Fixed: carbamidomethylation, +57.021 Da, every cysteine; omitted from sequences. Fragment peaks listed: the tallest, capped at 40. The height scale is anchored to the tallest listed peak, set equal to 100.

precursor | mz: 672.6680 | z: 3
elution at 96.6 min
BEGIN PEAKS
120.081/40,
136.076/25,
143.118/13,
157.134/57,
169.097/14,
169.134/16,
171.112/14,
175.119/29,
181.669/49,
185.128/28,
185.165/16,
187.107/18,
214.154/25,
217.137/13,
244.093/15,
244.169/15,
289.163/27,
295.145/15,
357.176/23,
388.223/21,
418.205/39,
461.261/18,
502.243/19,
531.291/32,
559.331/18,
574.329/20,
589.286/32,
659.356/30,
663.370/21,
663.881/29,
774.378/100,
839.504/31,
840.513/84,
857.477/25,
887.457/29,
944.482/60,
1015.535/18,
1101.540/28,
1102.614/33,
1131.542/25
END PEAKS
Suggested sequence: AITDTLGDVDAGLDQIENR [0.99]
Modifications: none
Chemical formula: C83H138N24O34
Theoretical neutral mass: 2014.9807 Da
Mass error: +0.7 ppm
Intensity explained: 46%
Protein: RNA polymerase sigma factor SigF (sigF, P9WGI3)
Order not shown by the fragments: A1-I2, T3-T5, L6-D10
Peak assignments:
175.119	y1 +R
289.163	y2 +N
418.205	y3 +E
531.291	y4 +I
659.356	y5 +Q
774.378	y6 +D
887.457	y7 +L
944.482	y8 +G
1015.535	y9 +A
185.128	b2 +AI
502.243	b5 +TDT
157.134	a2
143.118	LG-28 internal
171.112	LG internal
244.093	DQ internal
357.176	LDQ internal

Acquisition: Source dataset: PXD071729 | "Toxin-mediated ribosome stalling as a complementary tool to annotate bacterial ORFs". Origin (species): Mycobacterium tuberculosis H37Rv. Digestion of the proteins employed trypsin. Mass spectrometer: Orbitrap Eclipse.